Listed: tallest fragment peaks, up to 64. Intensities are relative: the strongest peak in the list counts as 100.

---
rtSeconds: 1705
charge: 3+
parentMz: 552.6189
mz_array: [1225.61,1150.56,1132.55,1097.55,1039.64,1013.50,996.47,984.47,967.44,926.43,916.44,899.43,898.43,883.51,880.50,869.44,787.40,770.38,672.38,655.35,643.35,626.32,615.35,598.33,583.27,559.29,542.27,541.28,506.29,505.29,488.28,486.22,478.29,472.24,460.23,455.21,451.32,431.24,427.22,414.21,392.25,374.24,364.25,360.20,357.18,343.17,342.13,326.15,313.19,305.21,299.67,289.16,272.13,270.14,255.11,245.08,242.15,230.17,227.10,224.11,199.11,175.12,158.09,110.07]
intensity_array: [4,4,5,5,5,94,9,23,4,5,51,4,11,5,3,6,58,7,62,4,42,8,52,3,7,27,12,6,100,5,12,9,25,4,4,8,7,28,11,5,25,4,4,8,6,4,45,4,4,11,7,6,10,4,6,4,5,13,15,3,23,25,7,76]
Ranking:
1. [TMTpro]-SNHPEDLQAANR, probability 99%
Calculated monoisotopic mass: 1654.8348 Da
Precursor mass error: +0.1 ppm
Backbone bonds with an ion: 11 of 11
Source protein: ADP-ribosylation factor-binding protein GGA2 (Gga2, Q6P5E6)
Protein's organism: Mus musculus
Peak assignments:
m/z 110.07: imm H
m/z 158.09: y1-NH3
m/z 175.12: y1
m/z 199.11: internal PE-CO
m/z 227.10: internal PE
m/z 242.15: internal LQ
m/z 245.08: internal ED
m/z 272.13: y2-NH3
m/z 289.16: y2
m/z 305.21: intact tag
m/z 313.19: internal LQA
m/z 342.13: internal PED
m/z 343.17: y3-NH3
m/z 357.18: internal DLQ
m/z 360.20: y3
m/z 364.25: a1
m/z 392.25: b1
m/z 414.21: y4-NH3
m/z 431.24: y4
m/z 455.21: internal PEDL
m/z 478.29: a2
m/z 486.22: internal EDLQ
m/z 488.28: b2-H2O
m/z 506.29: b2
m/z 542.27: y5-NH3
m/z 559.29: y5
m/z 583.27: internal PEDLQ
m/z 615.35: a3
m/z 626.32: b3-NH3
m/z 643.35: b3
m/z 655.35: y6-NH3
m/z 672.38: y6
m/z 770.38: y7-NH3
m/z 787.40: y7
m/z 869.44: b5
m/z 898.43: y8-H2O
m/z 899.43: y8-NH3
m/z 916.44: y8
m/z 967.44: b6-NH3
m/z 984.47: b6
m/z 996.47: y9-NH3
m/z 1013.50: y9
m/z 1097.55: b7
m/z 1132.55: y10-H2O
m/z 1150.56: y10
m/z 1225.61: b8

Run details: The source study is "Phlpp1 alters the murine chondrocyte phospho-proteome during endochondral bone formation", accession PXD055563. The material is from Mus musculus. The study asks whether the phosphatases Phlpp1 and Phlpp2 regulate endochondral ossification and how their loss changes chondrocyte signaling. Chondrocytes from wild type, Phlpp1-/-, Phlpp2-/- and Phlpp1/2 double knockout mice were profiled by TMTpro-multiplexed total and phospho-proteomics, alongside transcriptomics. Recorded for this sample: material: chondrocytes; extract: total protein (unenriched); fraction: 11. Digestion was done with trypsin. The peptides were measured on Orbitrap Fusion Lumos.